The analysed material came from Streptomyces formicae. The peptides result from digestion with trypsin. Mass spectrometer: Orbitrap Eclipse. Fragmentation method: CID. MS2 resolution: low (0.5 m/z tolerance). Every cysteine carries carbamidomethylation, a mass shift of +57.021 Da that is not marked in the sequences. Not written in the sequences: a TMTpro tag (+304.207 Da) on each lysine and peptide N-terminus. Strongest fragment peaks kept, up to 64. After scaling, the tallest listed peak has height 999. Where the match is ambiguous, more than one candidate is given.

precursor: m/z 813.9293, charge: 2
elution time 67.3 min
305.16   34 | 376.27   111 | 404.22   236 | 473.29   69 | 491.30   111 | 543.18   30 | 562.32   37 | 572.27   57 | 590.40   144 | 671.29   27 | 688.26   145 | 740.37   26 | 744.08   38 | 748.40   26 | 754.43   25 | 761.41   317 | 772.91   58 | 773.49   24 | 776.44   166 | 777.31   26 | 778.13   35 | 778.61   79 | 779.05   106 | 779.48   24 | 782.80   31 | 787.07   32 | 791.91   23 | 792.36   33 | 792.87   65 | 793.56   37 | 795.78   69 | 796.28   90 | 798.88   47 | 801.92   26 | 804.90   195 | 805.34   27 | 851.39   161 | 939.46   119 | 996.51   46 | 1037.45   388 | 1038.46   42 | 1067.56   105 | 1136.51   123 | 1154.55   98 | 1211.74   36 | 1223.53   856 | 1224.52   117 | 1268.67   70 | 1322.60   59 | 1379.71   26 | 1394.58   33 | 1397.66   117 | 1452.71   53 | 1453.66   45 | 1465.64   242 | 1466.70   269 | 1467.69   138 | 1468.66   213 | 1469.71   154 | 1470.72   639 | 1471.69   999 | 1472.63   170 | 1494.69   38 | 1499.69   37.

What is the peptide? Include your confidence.
VSVWYGASGGPSR
Certainty: secure, 99%
Lower-ranked matches: none

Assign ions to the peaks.
* 376.27 = a(1)
* 404.22 = b(1)
* 491.30 = b(2)
* 543.18 = y(6)-NH3
* 562.32 = a(3)
* 572.27 = b(3)-H2O
* 590.40 = b(3)
* 671.29 = y(8)-NH3
* 688.26 = y(8)
* 748.40 = a(4)
* 776.44 = b(4)
* 777.31 = b(4)+i
* 804.90 = prec-H2O^2
* 851.39 = y(9)
* 939.46 = b(5)
* 996.51 = b(6)
* 1037.45 = y(10)
* 1038.46 = y(10)+i
* 1067.56 = b(7)
* 1136.51 = y(11)
* 1154.55 = b(8)
* 1211.74 = b(9)
* 1223.53 = y(12)
* 1224.52 = y(12)+i
* 1268.67 = b(10)
* 1452.71 = b(12)
* 1453.66 = b(12)+i

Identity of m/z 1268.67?
For m/z 1268.67, the assignment is b(10): the first 10 residues (VSVWYGASGG), charge 1+.

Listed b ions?
b1, b2, b3, b4, b5, b6, b7, b8, b9, b10 and b12.

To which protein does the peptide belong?
Integrin-like protein (KY5_7577, A0A291QMC9), residues 300 to 312.